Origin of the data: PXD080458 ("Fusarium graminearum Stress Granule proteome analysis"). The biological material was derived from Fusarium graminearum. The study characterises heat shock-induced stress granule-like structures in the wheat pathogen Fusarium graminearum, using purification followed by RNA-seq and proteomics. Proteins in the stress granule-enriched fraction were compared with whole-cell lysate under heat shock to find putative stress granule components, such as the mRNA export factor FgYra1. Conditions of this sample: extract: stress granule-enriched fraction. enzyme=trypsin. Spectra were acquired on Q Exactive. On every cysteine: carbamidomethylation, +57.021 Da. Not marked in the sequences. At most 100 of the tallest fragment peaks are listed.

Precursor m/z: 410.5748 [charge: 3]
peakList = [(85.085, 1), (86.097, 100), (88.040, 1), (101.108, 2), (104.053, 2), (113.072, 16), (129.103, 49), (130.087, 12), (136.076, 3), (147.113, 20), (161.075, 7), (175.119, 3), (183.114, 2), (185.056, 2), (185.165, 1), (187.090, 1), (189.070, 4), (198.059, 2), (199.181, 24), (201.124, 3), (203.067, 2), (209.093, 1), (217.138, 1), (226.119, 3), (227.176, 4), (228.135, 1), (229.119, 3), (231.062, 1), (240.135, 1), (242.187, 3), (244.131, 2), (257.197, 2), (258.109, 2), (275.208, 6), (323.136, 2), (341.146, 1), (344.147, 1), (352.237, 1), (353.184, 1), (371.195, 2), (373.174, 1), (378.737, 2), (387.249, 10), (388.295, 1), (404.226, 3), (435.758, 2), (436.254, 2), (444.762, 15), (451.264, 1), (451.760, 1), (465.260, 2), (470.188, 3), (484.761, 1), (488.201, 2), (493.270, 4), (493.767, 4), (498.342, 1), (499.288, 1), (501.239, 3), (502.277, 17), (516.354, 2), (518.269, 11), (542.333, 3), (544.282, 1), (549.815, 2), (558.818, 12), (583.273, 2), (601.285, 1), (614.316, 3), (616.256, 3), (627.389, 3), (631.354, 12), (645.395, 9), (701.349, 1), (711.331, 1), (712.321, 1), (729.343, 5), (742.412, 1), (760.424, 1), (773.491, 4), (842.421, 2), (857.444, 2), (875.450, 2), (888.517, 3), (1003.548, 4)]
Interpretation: LLDDKEQLKK
Probability: 99%
Chemical formula: C54H96N14O18
Calculated mass: 1228.7027 Da
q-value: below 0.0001
Precursor neutral mass: 1228.703 Da
Order not shown by the fragments: none
Explained peaks: Imm-L/I = 86.097; Imm-D = 88.040; Imm-K = 101.108; y1-H2O = 129.103; y1-NH3 = 130.087; y1 = 147.113; a2 = 199.181; internal LD-CO = 201.124; internal DD-CO = 203.067; b2 = 227.176; internal LD = 229.119; internal DD = 231.062; internal LK = 242.187; internal DK = 244.131; y2-H2O = 257.197; internal EQ = 258.109; y2 = 275.208; internal LDD = 344.147; internal EQL-H2O = 353.184; internal EQL = 371.195; internal DKE = 373.174; y6-NH3^2 = 378.737; y6^2 = 387.249; y3 = 388.295; y7-H2O^2 = 435.758; y7^2 = 444.762; internal DDKE = 488.201; y8-H2O^2 = 493.270; y8-NH3^2 = 493.767; y4-H2O = 498.342; internal KEQL = 499.288; y8^2 = 502.277; y4 = 516.354; y9-H2O^2 = 549.815; y9^2 = 558.818; y5-H2O = 627.389; y5 = 645.395; y6 = 773.491; b7 = 842.421; y7 = 888.517; y8 = 1003.548